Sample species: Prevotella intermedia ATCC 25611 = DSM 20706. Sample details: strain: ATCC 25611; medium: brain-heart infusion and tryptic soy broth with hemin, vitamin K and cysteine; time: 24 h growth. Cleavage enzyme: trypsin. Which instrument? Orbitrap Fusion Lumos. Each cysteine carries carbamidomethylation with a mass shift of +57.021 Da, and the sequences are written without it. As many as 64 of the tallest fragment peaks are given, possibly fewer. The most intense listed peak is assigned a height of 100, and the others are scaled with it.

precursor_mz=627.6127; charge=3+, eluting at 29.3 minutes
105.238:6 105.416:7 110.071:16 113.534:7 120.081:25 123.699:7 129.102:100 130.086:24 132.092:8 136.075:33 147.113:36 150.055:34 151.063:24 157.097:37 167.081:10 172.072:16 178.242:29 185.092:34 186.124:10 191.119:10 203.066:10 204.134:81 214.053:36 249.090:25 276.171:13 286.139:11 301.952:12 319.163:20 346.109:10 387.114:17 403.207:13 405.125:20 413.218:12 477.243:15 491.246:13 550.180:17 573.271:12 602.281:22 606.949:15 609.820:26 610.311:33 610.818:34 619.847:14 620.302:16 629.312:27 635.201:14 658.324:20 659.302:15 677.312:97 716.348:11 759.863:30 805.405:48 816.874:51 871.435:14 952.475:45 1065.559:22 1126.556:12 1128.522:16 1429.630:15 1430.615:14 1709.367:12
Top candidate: TM(ox)DSDSYLFKGETAN(deam)GK (prob. 99%)
Precursor mass error: +0.9 ppm; Cleavages seen: 10 of 16; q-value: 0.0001; Source protein: Uncharacterized protein (CUC04_06410, A0A2G9IH31); Stretches of unproven order: T1-M2, D3-D5, S6-Y7, G11-E12, T13-A14
Assignments:
  120.081 imm(F)
  129.102 y1-H2O
  130.086 y1-NH3
  136.075 imm(Y)
  147.113 y1
  185.092 b2-CH4SO
  186.124 y2-H2O
  203.066 internal DS
  204.134 y2
  249.090 b2
  276.171 internal FK
  319.163 y3
  346.109 b3-H2O
  403.207 y8^2+
  405.125 internal DSDS
  491.246 y5
  602.281 y6-H2O
  635.201 b6-H2O
  658.324 y12^2+
  659.302 y7-H2O
  677.312 y7
  805.405 y8
  816.874 y15^2+
  952.475 y9
  1065.559 y10